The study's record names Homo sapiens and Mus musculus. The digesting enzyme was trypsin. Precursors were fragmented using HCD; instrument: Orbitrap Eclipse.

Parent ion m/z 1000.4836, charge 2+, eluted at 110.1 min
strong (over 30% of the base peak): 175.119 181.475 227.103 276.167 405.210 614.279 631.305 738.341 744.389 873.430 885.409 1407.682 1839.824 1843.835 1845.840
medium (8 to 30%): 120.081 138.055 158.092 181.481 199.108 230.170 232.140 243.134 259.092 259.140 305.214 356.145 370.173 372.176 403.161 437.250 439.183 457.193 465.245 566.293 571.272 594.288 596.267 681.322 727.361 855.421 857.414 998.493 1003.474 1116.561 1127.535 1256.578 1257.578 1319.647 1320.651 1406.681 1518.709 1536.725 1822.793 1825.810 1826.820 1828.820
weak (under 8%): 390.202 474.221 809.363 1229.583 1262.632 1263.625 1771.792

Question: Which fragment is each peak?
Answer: 175.12 y1 +R, 276.17 y2 +T, 405.21 y3 +E, 631.31 y5 +PE, 744.39 y6 +L, 873.43 y7 +E, 1262.63 y10 +FIE, 1319.65 y11 +G, 1406.68 y12 +S, 465.25 b1 +[+304.2071]-C[+57.0215], 594.29 b2 +E, 681.32 b3 +S, 738.34 b4 +G, 885.41 b5 +F, 998.49 b6 +I, 1127.54 b7 +E, 1256.58 b8 +E, 158.09 y1-17, 259.14 y2-17, 614.28 y5-17, 727.36 y6-17, 855.42 y7-18, 437.25 a1, 566.29 a2, 857.41 a5, 199.11 internal PE-28, 227.10 internal PE, 243.13 internal IE, 259.09 internal EE, 356.15 internal PEE, 372.18 internal IEE, 390.20 internal FIE, 457.19 internal PEET, 120.08 imm(F), 305.21 whole tag, 1257.58 b8 iso1, 1263.63 y10 iso1, 1320.65 y11 iso1

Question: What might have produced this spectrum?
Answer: [+304.2071]-C[+57.0215]ESGFIEELPEETR
P(correct): 99%
Not ruled out: none close

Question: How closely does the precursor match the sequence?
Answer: Calculation gives m/z 1000.4837, hence an error of -0.1 ppm.

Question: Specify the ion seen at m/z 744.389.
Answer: At m/z 744.389: y6, corresponding to the last 6 residues (LPEETR), charge 1+.

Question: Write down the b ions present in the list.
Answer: b1, b2, b3, b4, b5, b6, b7 and b8.